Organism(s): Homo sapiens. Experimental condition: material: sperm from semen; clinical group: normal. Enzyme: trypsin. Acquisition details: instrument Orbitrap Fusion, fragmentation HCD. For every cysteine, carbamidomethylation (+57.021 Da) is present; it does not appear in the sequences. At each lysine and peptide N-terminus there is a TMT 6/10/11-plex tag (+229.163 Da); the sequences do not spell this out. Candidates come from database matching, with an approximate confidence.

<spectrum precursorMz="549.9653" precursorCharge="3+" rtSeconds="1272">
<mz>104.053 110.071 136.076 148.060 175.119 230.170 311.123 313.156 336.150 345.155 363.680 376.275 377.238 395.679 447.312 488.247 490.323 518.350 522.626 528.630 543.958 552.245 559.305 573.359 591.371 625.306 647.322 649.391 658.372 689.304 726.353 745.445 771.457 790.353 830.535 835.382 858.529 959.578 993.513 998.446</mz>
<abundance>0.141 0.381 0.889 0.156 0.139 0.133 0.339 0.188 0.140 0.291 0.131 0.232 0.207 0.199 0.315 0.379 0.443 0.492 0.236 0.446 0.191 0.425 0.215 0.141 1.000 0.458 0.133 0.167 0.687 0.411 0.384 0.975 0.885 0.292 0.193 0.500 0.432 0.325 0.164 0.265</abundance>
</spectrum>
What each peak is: 175.119 [y1], 552.245 [y4], 689.304 [y5], 345.155 [y5^2], 790.353 [y6], 395.679 [y6^2], 377.238 [b1], 490.323 [b2], 591.371 [b3], 745.445 [b5], 858.529 [b6], 959.578 [b7], 488.247 [y4-CH4SO], 625.306 [y5-CH4SO], 313.156 [y5-CH4SO^2], 336.150 [y5-H2O^2], 726.353 [y6-CH4SO], 363.680 [y6-CH4SO^2], 993.513 [y9-CH4SO], 573.359 [b3-H2O], 830.535 [a6], 528.630 [precursor-CH4SO^3], 543.958 [precursor-H2O^3], 104.053 [immonium M], 110.071 [immonium H], 230.170 [cleaved tag]
Candidate: FLTPGLTHTM(ox)ER - 0.99
Modifications: oxidation on M10
Monoisotopic mass: 1646.8653 Da
Precursor error: +5.3 ppm
Explained intensity: 61%
Source protein: Sperm microtubule inner protein 6 (SPMIP6, Q8NCR6)
Residues: 42-53
Likely also present: DNSTMGYMAAK/3 at m/z 549.62, with 376.275 [y1], 447.312 [y2], 518.350 [y3], 647.322 [b4], 649.391 [y4], 835.382 [b6], 998.446 [b7]